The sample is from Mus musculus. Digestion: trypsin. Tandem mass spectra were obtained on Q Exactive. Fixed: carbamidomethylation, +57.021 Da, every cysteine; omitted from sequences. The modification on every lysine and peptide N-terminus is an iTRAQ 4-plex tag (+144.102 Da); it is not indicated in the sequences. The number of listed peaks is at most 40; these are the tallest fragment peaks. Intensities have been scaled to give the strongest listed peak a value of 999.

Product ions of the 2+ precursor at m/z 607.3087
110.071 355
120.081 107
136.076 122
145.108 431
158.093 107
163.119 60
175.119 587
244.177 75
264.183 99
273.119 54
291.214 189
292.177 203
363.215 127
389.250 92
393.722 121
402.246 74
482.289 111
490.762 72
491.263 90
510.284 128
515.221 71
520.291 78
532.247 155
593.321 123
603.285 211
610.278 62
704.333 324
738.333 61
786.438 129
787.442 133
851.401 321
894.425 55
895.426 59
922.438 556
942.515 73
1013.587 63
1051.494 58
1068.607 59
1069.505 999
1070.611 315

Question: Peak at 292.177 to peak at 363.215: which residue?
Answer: Subtraction gives 71.038, which matches the residue mass of alanine (A) (71.037).

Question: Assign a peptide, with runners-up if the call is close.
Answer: FAFTAGGQDR
Estimated confidence: near certain

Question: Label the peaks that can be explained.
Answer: 175.119: y1 | 922.438: y9 | 145.108: tag ion | 704.333: y7 | 851.401: y8 | 603.285: y6 | 292.177: b1 | 532.247: y5 | 510.284: b3 | 363.215: b2 | 593.321: b4-H2O | 482.289: a3 | 158.093: y1-NH3 | 120.081: immonium F | 264.183: a1 | 515.221: y5-NH3 | 273.119: y2-NH3

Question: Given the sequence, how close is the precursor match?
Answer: Error +1.6 ppm vs. calculated m/z 607.3077.

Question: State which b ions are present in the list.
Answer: b1, b2 and b3.